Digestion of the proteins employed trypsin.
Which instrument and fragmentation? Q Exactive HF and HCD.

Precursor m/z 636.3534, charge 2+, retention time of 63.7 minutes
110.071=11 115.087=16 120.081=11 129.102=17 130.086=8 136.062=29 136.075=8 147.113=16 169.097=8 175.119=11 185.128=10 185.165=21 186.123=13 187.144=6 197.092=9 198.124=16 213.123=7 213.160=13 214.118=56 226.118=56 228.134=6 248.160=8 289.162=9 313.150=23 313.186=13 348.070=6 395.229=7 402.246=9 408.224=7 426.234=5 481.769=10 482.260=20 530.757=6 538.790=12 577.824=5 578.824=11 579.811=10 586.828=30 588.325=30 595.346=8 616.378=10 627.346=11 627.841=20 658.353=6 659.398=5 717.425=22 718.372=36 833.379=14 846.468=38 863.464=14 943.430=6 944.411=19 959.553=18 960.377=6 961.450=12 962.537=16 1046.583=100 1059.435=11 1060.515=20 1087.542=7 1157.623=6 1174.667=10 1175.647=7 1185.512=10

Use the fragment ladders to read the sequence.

A precursor at m/z 636.3534 with charge 2+ means a neutral mass of 1270.692 Da.

For the y series, read from the C-terminus and start from water plus a proton (19.018):
y1 175.119: +156.101 = R
y 289.162: +114.043 = tentatively N, or G + G
y 402.246: +113.084 = L/I
y 616.378: +214.132 = a gap that may be L/I + T (this step gives no order)
y 717.425: +101.047 = T
y 846.468: +129.043 = E
y 959.553: +113.085 = L/I
y 1046.583: +87.030 = S
Gap between the last y ion and the whole peptide (MH+): 225.12 = a gap that may be P + Q (this step gives no order)

b ladder (N-terminus first), start = proton (1.007):
b2 226.118: +225.111 = a gap that may be P + Q (this step gives no order)
b3 313.150: +87.032 = S
b4 426.234: +113.084 = L/I

So far the sequence reads {225.111}SLET{214.132}L{114.043}R, with masses in place of the unread parts. Any L could be I.

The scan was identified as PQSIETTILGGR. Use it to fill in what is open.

The gap of 225.111 is PQ, calculated 225.111.
The gap of 214.132 is TI, calculated 214.132.
The gap of 114.043 is GG, calculated 114.043.
Its calculated mass is 1270.688 Da, and the precursor gives 1270.692.

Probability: 0.99
Labelled peaks: 175.119 is y1, 198.124 is a2, 226.118 is b2, 228.134 is int. LGG, 289.162 is y3, 313.150 is b3, 402.246 is y4, 408.224 is b4-H2O, 426.234 is b4, 578.824 is y11-H2O^2+, 616.378 is y6, 627.346 is precursor-H2O^2+, 627.841 is precursor-NH3^2+, 717.425 is y7, 846.468 is y8, 959.553 is y9, 1046.583 is y10, 1157.623 is y11-NH3